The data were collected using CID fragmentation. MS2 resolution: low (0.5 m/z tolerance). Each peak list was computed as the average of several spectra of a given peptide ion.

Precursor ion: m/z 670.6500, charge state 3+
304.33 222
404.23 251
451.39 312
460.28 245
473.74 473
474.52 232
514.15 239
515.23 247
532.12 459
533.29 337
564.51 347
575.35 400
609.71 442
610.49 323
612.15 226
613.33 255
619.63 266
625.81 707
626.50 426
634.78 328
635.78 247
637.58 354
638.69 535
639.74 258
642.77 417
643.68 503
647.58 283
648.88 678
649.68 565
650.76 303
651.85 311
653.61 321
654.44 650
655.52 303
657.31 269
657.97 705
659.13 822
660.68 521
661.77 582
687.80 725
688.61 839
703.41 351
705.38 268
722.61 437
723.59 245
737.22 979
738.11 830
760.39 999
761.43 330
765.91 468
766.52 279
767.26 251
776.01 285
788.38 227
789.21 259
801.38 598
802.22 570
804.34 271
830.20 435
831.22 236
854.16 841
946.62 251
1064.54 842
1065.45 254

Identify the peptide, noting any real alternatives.
* [iTRAQ8plex]-ATDIDDEWGQDGVER	99%

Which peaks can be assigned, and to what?
y2 at 304.33, y4 at 460.28, y8^2 at 473.74, y5 at 575.35, b8^2 at 625.81, y11^2 at 653.61, b9^2 at 654.44, y6 at 703.41, b4 at 705.38, y7 at 760.39, y7 13C at 761.43, b11^2 at 776.01, b12^2 at 804.34, b13^2 at 854.16, y8 at 946.62, b7 at 1064.54, b7 13C at 1065.45

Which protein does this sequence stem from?
Probable plastid-lipid-associated protein 1, chloroplastic (PAP1, O81439), residues 56 to 70.